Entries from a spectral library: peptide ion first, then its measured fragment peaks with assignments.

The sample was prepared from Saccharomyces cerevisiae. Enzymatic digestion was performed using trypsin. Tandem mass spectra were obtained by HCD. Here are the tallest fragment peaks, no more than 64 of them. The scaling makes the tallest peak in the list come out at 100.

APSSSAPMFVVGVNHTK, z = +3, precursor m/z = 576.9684
    add_peak(314.17, 100)
    add_peak(201.09, 64)
    add_peak(318.18, 53)
    add_peak(655.36, 52) = y6
    add_peak(263.14, 47)
    add_peak(120.08, 45) = imm F
    add_peak(754.43, 41) = y7
    add_peak(260.20, 40)
    add_peak(129.10, 21) = y1-H2O
    add_peak(147.11, 20) = y1
    add_peak(136.08, 20)
    add_peak(227.18, 18)
    add_peak(729.33, 17) = b8
    add_peak(185.17, 17)
    add_peak(296.16, 16)
    add_peak(173.51, 16)
    add_peak(427.26, 15)
    add_peak(876.40, 15) = b9
    add_peak(431.27, 13)
    add_peak(706.42, 13)
    add_peak(428.29, 13)
    add_peak(268.17, 12)
    add_peak(199.18, 12)
    add_peak(183.08, 12)
    add_peak(141.10, 12) = a2
    add_peak(501.24, 12) = b6
    add_peak(403.27, 11)
    add_peak(235.15, 11)
    add_peak(891.50, 11)
    add_peak(853.50, 11) = y8
    add_peak(940.48, 11)
    add_peak(614.84, 10) = y11 2+
    add_peak(499.33, 9)
    add_peak(678.35, 9)
    add_peak(430.31, 9)
    add_peak(201.13, 9)
    add_peak(213.16, 9)
    add_peak(1228.66, 8) = y11
    add_peak(399.26, 8)
    add_peak(1000.57, 8) = y9
    add_peak(377.72, 8) = y7 2+
    add_peak(130.09, 8) = y1-NH3
    add_peak(499.27, 7) = y4
    add_peak(219.15, 7)
    add_peak(169.10, 7) = b2
    add_peak(104.05, 7) = imm M
    add_peak(242.19, 7)
    add_peak(598.34, 6) = y5
    add_peak(173.09, 6)
    add_peak(721.39, 6)
    add_peak(110.07, 6) = imm H
    add_peak(737.40, 6) = y7-NH3
    add_peak(381.25, 6)
    add_peak(395.17, 6)
    add_peak(373.29, 6)
    add_peak(175.12, 6)
    add_peak(858.39, 6) = b9-H2O
    add_peak(658.29, 6)
    add_peak(805.36, 6)
    add_peak(215.14, 5)
    add_peak(376.23, 5)
    add_peak(736.42, 5) = y7-H2O
    add_peak(637.35, 5) = y6-H2O
    add_peak(975.47, 5) = b10
Confidence: 99%

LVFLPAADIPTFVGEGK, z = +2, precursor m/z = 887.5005
    add_peak(1301.68, 100) = y13
    add_peak(360.23, 91) = b3
    add_peak(213.16, 68) = b2
    add_peak(834.44, 55) = y8
    add_peak(120.08, 39) = imm F
    add_peak(261.16, 31) = internal-FL
    add_peak(1029.54, 30)
    add_peak(233.17, 28) = internal-FL-CO
    add_peak(185.17, 24) = a2
    add_peak(651.35, 24) = y13 2+
    add_peak(284.13, 23)
    add_peak(795.41, 22)
    add_peak(210.03, 21)
    add_peak(447.19, 20)
    add_peak(793.43, 20)
    add_peak(1020.55, 19)
    add_peak(1025.54, 18)
    add_peak(344.20, 18)
    add_peak(355.16, 18) = internal-PAAD
    add_peak(173.51, 17)
    add_peak(315.21, 17)
    add_peak(928.50, 16)
    add_peak(468.25, 15) = internal-PAADI
    add_peak(218.15, 14)
    add_peak(947.53, 14) = y9
    add_peak(374.25, 14)
    add_peak(765.43, 13)
    add_peak(1062.56, 13) = y10
    add_peak(1024.54, 13)
    add_peak(231.11, 12) = internal-TF-H2O
    add_peak(1142.63, 12)
    add_peak(388.26, 12)
    add_peak(794.91, 12)
    add_peak(1133.60, 12) = y11
    add_peak(390.20, 11) = y4
    add_peak(445.32, 11) = a4
    add_peak(136.08, 9)
    add_peak(201.13, 9)
    add_peak(1172.60, 9)
    add_peak(1204.63, 9) = y12
    add_peak(147.11, 9) = y1
    add_peak(173.50, 8)
    add_peak(157.13, 8)
    add_peak(880.48, 8)
    add_peak(694.39, 8)
    add_peak(129.10, 8) = y1-H2O
    add_peak(473.32, 7) = b4
    add_peak(560.28, 7)
    add_peak(517.30, 7)
    add_peak(1154.59, 7)
    add_peak(249.13, 7) = internal-TF
    add_peak(169.10, 7) = internal-PA
    add_peak(912.49, 7)
    add_peak(630.39, 7)
    add_peak(275.17, 7)
    add_peak(707.89, 7) = y14 2+
    add_peak(155.08, 6)
    add_peak(181.10, 6)
    add_peak(581.31, 6)
    add_peak(419.20, 6)
    add_peak(537.31, 6)
    add_peak(212.02, 6)
    add_peak(1305.69, 6)
    add_peak(836.96, 6)
Confidence: 99%